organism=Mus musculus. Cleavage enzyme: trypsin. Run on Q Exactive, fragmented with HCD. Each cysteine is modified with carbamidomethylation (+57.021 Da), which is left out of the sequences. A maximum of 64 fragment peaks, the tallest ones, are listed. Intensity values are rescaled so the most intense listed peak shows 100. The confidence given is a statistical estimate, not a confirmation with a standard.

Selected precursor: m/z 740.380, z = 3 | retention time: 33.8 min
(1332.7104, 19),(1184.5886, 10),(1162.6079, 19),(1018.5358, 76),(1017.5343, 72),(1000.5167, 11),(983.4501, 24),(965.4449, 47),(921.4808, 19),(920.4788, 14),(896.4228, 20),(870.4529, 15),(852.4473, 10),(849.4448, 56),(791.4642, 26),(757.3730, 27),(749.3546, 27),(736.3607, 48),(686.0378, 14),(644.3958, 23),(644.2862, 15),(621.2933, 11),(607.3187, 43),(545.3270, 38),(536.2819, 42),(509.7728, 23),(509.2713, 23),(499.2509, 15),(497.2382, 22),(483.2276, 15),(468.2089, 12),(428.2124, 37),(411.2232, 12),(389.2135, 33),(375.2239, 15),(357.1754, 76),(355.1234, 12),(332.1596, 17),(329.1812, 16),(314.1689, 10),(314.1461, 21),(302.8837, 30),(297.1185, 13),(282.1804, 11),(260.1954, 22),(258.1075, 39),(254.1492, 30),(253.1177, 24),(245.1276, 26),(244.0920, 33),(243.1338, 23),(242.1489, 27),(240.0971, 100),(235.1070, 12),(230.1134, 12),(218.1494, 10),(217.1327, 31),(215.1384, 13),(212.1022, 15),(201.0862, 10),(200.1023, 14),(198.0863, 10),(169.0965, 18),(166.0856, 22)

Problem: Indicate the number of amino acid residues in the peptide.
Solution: Number of residues: 21.

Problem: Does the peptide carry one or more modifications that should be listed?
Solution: Yes, record acetylation on the N-terminus.

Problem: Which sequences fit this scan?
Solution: [Acetyl]-SQVAAESTAGLDQQFVGLDLK, 99%

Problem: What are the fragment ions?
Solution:
y2 260.1954
y3 375.2239
y5 545.3270
y6 644.3958
y7 791.4642
y10 1162.6079
y12 1332.7104
b2 258.1075
b3 357.1754
b4 428.2124
b5 499.2509
b2-H2O 240.0971
a2 230.1134
a3 329.1812
internal VAA 242.1489

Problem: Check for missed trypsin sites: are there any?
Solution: No missed cleavages.

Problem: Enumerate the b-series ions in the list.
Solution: b2, b3, b4 and b5.

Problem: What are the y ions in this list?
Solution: y2, y3, y5, y6, y7, y10 and y12.

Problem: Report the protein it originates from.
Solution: ATP-dependent RNA helicase DDX3Y (Ddx3y, Q62095), residues 2 to 22.